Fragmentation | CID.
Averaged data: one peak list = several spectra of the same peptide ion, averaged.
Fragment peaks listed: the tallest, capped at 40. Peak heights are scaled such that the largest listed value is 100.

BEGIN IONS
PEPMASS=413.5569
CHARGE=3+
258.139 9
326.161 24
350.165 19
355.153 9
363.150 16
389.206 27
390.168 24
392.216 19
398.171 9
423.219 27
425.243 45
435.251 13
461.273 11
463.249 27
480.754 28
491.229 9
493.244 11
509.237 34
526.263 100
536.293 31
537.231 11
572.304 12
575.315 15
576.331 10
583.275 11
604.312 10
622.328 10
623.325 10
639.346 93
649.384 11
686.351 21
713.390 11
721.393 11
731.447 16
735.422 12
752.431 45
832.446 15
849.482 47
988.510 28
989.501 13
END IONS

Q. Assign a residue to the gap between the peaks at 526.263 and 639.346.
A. The gap equals 113.083 and corresponds to leucine or isoleucine (L/I), which has a residue mass of 113.084.

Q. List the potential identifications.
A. M[Oxidation]LEPLLHNQK (confident, 99%)

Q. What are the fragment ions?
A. 258.14 y_2-NH3 | 326.16 b_3-CH4SO | 389.21 y_3 | 390.17 b_3 | 392.22 prec-CH4SO^3+ | 423.22 b_4-CH4SO | 425.24 y_7^2+ | 461.27 internal-PLLH | 480.75 y_8-H2O^2+ | 493.24 internal-LHNQ | 509.24 y_4-NH3 | 526.26 y_4 | 536.29 b_5-CH4SO | 575.32 internal-PLLHN | 622.33 y_5-NH3 | 639.35 y_5 | 649.38 b_6-CH4SO | 713.39 b_6 | 752.43 y_6 | 849.48 y_7

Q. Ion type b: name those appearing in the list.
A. b3 and b6.

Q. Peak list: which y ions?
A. y3, y4, y5, y6 and y7.

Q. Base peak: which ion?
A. That peak, m/z 526.263, is y_4: the last 4 residues (HNQK), charge 1+.